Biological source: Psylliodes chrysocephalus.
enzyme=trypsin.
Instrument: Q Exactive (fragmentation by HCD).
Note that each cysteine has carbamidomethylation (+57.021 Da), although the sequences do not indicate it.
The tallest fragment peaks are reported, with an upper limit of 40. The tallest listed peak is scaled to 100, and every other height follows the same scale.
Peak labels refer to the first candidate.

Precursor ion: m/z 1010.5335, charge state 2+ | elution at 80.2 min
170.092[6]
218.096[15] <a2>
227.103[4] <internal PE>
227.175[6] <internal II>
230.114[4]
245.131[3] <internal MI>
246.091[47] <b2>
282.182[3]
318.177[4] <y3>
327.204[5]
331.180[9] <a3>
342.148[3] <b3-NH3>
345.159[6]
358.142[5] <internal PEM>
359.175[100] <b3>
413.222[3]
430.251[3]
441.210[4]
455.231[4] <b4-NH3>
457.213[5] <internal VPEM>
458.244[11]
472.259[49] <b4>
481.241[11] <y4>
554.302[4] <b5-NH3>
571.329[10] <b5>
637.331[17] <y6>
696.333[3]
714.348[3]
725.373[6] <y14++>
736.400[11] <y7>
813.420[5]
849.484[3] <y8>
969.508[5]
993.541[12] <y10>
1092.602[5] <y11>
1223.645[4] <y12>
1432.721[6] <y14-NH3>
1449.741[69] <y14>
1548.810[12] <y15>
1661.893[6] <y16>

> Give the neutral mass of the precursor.
It is 2019.052 Da, since (m/z − 1.00728) × 2 gives that value.

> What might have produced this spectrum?
NMIIVPEMVGSIVGVYNGK
Confidence: 99%

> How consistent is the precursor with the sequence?
Taking 1010.5339 as the calculated m/z, the error equals -0.4 ppm.

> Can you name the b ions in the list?
b2, b3, b4 and b5.